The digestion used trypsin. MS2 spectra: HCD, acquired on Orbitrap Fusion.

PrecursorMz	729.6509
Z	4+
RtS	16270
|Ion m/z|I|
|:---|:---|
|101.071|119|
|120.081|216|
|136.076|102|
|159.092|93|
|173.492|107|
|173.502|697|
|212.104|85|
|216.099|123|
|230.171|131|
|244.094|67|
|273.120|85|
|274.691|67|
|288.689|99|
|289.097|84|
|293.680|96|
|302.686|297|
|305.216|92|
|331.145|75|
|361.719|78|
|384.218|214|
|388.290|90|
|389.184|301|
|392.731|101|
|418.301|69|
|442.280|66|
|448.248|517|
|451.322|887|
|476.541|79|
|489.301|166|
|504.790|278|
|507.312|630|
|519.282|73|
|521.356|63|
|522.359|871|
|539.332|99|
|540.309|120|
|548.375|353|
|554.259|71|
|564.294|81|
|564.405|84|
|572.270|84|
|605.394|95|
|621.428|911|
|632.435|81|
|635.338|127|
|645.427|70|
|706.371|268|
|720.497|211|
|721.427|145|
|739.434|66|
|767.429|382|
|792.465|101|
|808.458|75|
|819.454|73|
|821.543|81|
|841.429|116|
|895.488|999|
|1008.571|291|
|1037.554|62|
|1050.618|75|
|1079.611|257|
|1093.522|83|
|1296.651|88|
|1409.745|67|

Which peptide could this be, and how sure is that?
(+304.21)-TTPYQIAC(+57.02)GISQGLADNTVVAK(+304.21) (99%)

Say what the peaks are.
451.322: y1
522.359: y2
621.428: y3
720.497: y4
821.543: y5
1050.618: y7
507.312: b2
767.429: b4
895.488: b5
1008.571: b6
1079.611: b7
1409.745: b10
489.301: b2-H2O
739.434: a4
216.099: internal SQ
273.120: internal SQG
289.097: internal AC(+57.02)G
331.145: internal C(+57.02)GI
389.184: internal PYQ
101.071: Imm-Q
136.076: Imm-Y
305.216: cleaved tag

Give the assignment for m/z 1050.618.
The identity of the m/z 1050.618 peak is y7: the last 7 residues (DNTVVAK), charge 1+.

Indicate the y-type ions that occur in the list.
y1, y2, y3, y4, y5 and y7.